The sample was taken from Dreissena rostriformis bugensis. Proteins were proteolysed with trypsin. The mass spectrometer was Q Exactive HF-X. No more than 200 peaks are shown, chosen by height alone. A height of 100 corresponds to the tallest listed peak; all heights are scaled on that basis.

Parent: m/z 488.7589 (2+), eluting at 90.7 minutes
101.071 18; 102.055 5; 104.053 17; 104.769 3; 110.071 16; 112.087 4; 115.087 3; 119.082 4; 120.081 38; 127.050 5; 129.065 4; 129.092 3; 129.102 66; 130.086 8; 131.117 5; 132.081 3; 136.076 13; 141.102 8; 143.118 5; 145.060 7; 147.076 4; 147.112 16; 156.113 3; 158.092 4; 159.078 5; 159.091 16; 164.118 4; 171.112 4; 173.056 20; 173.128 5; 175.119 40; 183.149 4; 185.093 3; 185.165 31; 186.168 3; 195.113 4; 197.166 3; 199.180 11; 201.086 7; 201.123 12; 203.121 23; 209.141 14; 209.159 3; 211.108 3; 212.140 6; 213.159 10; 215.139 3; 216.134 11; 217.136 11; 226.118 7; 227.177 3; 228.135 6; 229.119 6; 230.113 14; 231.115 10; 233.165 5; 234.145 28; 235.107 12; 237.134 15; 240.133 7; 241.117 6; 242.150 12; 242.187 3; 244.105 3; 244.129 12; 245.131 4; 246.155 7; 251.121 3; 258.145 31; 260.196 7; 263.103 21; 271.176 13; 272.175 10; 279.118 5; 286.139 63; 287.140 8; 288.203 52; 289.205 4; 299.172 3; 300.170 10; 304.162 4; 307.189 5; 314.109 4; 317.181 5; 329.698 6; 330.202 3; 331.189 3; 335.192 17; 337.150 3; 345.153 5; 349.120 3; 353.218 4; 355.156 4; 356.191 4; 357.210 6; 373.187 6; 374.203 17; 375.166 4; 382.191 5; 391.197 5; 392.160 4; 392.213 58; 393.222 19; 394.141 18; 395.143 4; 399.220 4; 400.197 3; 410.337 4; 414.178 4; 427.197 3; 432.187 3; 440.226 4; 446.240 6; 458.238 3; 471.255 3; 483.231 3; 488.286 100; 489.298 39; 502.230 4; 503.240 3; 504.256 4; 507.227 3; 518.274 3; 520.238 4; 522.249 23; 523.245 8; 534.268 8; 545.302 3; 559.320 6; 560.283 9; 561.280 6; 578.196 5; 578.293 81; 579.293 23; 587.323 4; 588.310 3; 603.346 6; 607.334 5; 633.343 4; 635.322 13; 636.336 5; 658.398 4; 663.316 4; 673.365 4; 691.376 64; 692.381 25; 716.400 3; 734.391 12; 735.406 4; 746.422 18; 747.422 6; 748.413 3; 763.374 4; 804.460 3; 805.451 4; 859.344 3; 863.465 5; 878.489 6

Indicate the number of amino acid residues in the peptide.
Number of residues: 9.

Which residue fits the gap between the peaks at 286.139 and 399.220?
The gap amounts to 113.081; the matching residue is leucine or isoleucine (L/I) at residue mass 113.084.

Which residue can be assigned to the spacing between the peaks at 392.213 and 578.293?
The separation is 186.080, consistent with tryptophan (W) at residue mass 186.079.

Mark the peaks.
129.102 -> y1-18, 130.086 -> y1-17, 145.060 -> a2, 147.112 -> y1, 159.091 -> immonium W, 173.056 -> b2, 216.134 -> y2-18, 234.145 -> y2, 258.145 -> a3, 286.139 -> b3, 287.140 -> b3 isotope, 317.181 -> y3-18, 335.192 -> y3, 345.153 -> internal WGT, 374.203 -> y4-18, 392.213 -> y4, 399.220 -> b4, 432.187 -> internal WGTS, 458.238 -> internal LWGT, 560.283 -> y5-18, 578.293 -> y5, 579.293 -> y5 isotope, 673.365 -> y6-18, 691.376 -> y6, 692.381 -> y6 isotope, 804.460 -> y7

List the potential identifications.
{"DGLLWGTSK": 0.99}

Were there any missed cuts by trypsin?
Count: 0.

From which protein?
Elongation factor 1-beta (DPMN_048527, A0A9D4DBS4, Dreissena polymorpha), residues 162 to 170; it is shared, with other genes numbering 1.